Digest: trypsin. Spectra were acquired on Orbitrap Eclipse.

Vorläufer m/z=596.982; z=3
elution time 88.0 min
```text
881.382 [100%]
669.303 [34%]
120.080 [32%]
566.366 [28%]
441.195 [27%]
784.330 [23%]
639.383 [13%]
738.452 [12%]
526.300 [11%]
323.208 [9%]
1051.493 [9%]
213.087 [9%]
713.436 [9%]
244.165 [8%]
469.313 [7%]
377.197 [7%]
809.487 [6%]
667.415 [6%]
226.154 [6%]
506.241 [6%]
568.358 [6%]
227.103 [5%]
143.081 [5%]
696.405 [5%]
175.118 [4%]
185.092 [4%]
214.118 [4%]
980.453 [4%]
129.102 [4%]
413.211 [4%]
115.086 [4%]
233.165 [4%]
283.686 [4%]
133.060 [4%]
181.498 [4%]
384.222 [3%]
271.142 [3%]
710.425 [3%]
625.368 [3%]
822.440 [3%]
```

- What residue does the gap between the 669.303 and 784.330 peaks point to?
  The distance between the peaks is 115.027, which fits the residue mass of aspartate (D), 115.027.

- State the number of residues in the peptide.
  17 residues long.

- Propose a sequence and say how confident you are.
  #1 AAAAQLLVAVPDYEAMR	high, 99%

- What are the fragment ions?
  115.086: a2, 143.081: b2, 175.118: y1, 185.092: int(PD-CO), 213.087: int(PD), 214.118: b3, 271.142: int(AAQ), 377.197: y3, 384.222: int(AAQL), 413.211: b5, 441.195: y7++, 506.241: y4, 526.300: b6, 639.383: b7, 669.303: y5, 738.452: b8, 784.330: y6, 809.487: b9, 881.382: y7, 980.453: y8, 1051.493: y9

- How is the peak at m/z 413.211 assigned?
  Ion b5 is the peak at m/z 413.211: the first 5 residues (AAAAQ), charge 1+.

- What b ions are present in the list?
  b2, b3, b5, b6, b7, b8 and b9.

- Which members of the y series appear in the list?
  y1, y3, y4, y5, y6, y7, y8 and y9.

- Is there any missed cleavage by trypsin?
  Zero missed sites.